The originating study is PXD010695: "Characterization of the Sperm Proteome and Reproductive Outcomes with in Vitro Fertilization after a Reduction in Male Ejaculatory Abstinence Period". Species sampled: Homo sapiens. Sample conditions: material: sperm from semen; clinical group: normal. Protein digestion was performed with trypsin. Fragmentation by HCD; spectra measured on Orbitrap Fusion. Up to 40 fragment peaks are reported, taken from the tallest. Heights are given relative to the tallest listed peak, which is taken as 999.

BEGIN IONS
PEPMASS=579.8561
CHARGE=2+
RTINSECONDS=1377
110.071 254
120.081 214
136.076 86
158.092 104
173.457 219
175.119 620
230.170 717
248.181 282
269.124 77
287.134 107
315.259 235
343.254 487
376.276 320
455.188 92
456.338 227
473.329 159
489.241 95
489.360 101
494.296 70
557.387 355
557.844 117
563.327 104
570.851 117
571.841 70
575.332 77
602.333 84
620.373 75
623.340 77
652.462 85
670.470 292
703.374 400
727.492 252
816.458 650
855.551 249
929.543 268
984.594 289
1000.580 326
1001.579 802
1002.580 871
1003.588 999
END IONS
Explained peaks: 175.119 is y1 +R, 489.241 is y4 +GQE, 703.374 is y6 +TI, 816.458 is y7 +I, 343.254 is b1 +(+229.16)-L, 456.338 is b2 +I, 557.387 is b3 +T, 670.470 is b4 +I, 727.492 is b5 +G, 855.551 is b6 +Q, 984.594 is b7 +E, 158.092 is y1-NH3, 287.134 is y2-NH3, 652.462 is b4-H2O, 315.259 is a1, 570.851 is prec-H2O^2+, 230.170 is tag ion
First choice: (+229.16)-LITIGQER
How sure: 0.99
Alternative assignments: none
Molecular formula: C48[13C]4H92N13[15N]O15
Error: +0.5 ppm
Intensity explained: 48%
Bond coverage: 7 of 7
Observed mass: 1157.698 Da
Stretches of unproven order: none